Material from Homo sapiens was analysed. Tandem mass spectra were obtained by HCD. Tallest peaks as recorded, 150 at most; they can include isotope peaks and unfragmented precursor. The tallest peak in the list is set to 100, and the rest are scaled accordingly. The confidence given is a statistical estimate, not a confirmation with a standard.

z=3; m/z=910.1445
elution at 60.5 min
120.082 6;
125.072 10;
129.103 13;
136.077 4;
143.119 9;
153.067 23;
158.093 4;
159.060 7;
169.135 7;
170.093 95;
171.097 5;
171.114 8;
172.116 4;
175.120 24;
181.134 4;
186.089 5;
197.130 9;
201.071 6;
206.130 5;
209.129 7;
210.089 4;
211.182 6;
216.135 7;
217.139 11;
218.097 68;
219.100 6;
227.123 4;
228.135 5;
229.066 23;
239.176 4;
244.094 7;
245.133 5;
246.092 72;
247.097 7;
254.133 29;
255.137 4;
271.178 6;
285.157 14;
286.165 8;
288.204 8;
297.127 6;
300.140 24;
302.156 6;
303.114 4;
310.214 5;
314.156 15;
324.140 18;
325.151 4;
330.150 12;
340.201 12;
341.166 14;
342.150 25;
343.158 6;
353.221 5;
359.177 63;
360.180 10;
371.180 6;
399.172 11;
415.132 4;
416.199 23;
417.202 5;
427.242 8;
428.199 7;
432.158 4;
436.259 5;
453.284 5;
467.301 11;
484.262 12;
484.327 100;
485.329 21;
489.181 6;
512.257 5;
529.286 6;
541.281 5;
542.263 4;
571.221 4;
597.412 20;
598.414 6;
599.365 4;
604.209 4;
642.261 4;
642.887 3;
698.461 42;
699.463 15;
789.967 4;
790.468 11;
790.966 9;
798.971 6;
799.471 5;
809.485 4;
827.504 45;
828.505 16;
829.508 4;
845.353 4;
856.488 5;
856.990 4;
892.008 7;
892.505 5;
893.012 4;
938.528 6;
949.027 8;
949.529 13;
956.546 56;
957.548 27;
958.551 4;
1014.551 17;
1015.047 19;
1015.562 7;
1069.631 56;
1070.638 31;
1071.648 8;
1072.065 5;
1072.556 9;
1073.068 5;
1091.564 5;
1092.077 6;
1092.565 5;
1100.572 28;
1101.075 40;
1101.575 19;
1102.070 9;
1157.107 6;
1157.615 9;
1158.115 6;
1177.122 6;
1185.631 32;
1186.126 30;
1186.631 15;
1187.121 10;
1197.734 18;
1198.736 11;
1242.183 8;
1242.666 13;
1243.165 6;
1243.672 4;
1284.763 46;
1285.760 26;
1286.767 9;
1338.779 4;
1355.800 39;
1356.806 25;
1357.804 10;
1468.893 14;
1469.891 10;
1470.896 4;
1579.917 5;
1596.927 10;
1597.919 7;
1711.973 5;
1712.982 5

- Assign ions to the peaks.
  175.120 is y1 +R | 288.204 is y2 +I | 484.327 is y4 +PV | 597.412 is y5 +L | 698.461 is y6 +T | 827.504 is y7 +E | 956.546 is y8 +E | 1069.631 is y9 +L | 1197.734 is y10 +K | 599.365 is y10^2 | 1284.763 is y11 +S | 642.887 is y11^2 | 1355.800 is y12 +A | 1468.893 is y13 +L | 798.971 is y14^2 +Q | 1711.973 is y15 +D | 856.488 is y15^2 | 892.008 is y16^2 +A | 949.027 is y17^2 +N | 1014.551 is y18^2 +M | 1072.065 is y19^2 +D | 1100.572 is y20^2 +G | 1157.107 is y21^2 +L | 1185.631 is y22^2 +G | 246.092 is b2 +NM | 359.177 is b3 +L | 416.199 is b4 +G | 529.286 is b5 +L | 158.093 is y1-17 | 271.178 is y2-17 | 467.301 is y4-17 | 938.528 is y8-18 | 1338.779 is y12-17 | 1579.917 is y14-17 | 789.967 is y14-18^2 | 790.468 is y14-17^2 | 1091.564 is y20-18^2 | 1177.122 is y22-17^2 | 229.066 is b2-17 | 341.166 is b3-18 | 342.150 is b3-17 | 399.172 is b4-17 | 512.257 is b5-17 | 218.097 is a2 | 143.119 is internal LG-28 | 169.135 is internal PV-28 | 171.114 is internal LG | 186.089 is internal NA | 197.130 is internal PV | 216.135 is internal SK | 217.139 is internal ML-28 | 228.135 is internal GLG | 244.094 is internal DQ | 245.133 is internal ML | 302.156 is internal MLG | 310.214 is internal LPV | 432.158 is internal DMNA | 219.100 is a2+i | 247.097 is b2+i | 360.180 is b3+i | 417.202 is b4+i | 485.329 is y4+i | 598.414 is y5+i | 699.463 is y6+i | 790.966 is y14-17^2+i | 799.471 is y14^2+i | 828.505 is y7+i | 829.508 is y7+2i | 856.990 is y15^2+i | 892.505 is y16^2+i | 893.012 is y16^2+2i | 949.529 is y17^2+i | 957.548 is y8+i | 958.551 is y8+2i | 1015.047 is y18^2+i | 1070.638 is y9+i | 1071.648 is y9+2i | 1101.075 is y20^2+i | 1101.575 is y20^2+2i | 1102.070 is y20^2+3i | 1157.615 is y21^2+i | 1158.115 is y21^2+2i | 1186.126 is y22^2+i | 1186.631 is y22^2+2i | 1198.736 is y10+i | 1285.760 is y11+i | 1286.767 is y11+2i | 1356.806 is y12+i | 1357.804 is y12+2i | 1469.891 is y13+i | 1470.896 is y13+2i | 1712.982 is y15+i

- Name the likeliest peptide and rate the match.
  NMLGLGDMNADQLASKLEETLPVIR - confident, 99%